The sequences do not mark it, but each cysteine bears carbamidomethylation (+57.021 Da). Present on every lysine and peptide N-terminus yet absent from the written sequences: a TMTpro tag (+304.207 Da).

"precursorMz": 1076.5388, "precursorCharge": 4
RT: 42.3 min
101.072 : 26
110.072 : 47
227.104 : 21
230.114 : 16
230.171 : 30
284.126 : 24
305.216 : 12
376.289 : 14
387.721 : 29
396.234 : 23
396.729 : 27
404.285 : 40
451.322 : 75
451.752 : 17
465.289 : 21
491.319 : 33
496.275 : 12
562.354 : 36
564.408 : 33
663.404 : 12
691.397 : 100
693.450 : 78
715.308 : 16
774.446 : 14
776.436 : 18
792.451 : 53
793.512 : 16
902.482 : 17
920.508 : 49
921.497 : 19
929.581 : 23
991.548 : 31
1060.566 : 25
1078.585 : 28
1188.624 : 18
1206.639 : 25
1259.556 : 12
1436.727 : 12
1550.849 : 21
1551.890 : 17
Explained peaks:
y1: 451.322
y2: 564.408
y3: 693.450
y5: 929.581
y5 2+: 465.289
y10: 1550.849
b1: 404.285
b2: 491.319
b3: 562.354
b4: 691.397
b5: 792.451
b6: 920.508
b7: 991.548
b8: 1078.585
b9: 1206.639
b5-H2O: 774.446
b6-H2O: 902.482
b8-H2O: 1060.566
b9-H2O: 1188.624
a1: 376.289
a4: 663.404
internal-PE: 227.104
internal-TQ: 230.114
internal-PEG: 284.126
imm Q: 101.072
imm H: 110.072
cleaved tag: 305.216
Peptide: VSAETQASQPEGPGTGPMEEGHEAAPEFTFHVEIK (fairly high)
Modified residues: only the fixed ones
Formula: C176[13C]14H290N44[15N]4O63S
Error: +5.2 ppm
Bond coverage: 14 of 34
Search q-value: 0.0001
Protein: Microtubule-associated protein tau (Mapt, P10637)
Protein positions: 252-286

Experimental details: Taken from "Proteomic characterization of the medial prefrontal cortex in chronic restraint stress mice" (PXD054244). Sample organism: Mus musculus. Peptides were generated by digestion with trypsin. Acquisition was done on Orbitrap Fusion Lumos.